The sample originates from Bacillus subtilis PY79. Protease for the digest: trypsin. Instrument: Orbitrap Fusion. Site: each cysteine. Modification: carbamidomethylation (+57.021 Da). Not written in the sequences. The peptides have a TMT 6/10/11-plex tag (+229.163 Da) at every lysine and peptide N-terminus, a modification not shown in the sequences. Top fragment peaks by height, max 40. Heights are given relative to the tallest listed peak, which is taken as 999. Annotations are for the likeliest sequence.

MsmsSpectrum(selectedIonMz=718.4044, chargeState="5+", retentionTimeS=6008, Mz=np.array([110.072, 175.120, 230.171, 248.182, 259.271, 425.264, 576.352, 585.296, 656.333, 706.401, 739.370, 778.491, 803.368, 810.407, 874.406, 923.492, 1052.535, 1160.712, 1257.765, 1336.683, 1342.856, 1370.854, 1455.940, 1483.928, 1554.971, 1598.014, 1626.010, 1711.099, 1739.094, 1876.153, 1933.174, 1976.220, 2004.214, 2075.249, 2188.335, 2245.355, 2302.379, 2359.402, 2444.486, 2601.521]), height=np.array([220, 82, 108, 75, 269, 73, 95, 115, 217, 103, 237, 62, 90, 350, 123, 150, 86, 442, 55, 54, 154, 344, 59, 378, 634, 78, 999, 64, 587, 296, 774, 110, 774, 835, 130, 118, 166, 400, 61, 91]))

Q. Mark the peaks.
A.
  175.120 y1 +R
  425.264 y3 +HI
  585.296 y4 +C
  656.333 y5 +A
  803.368 y6 +M[+15.9949]
  874.406 y7 +A
  706.401 b4
  1160.712 b6 +PK
  1257.765 b7 +P
  1370.854 b8 +I
  1483.928 b9 +I
  1554.971 b10 +A
  1626.010 b11 +A
  1739.094 b12 +I
  1876.153 b13 +H
  1933.174 b14 +G
  2004.214 b15 +A
  2075.249 b16 +A
  2188.335 b17 +L
  2245.355 b18 +G
  2302.379 b19 +G
  2359.402 b20 +G
  2601.521 b22 +LE
  739.370 y6-CH4SO
  810.407 y7-CH4SO
  923.492 y8-CH4SO
  1052.535 y9-CH4SO
  1336.683 y13-CH4SO
  1342.856 a8
  1455.940 a9
  1598.014 a11
  1711.099 a12
  1976.220 a15
  110.072 immonium H
  230.171 intact tag

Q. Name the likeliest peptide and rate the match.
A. IESFPKPIIAAIHGAALGGGLELAM[+15.9949]ACHIR (secure)

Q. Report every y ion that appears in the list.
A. y1, y3, y4, y5, y6 and y7.

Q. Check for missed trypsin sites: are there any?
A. Zero.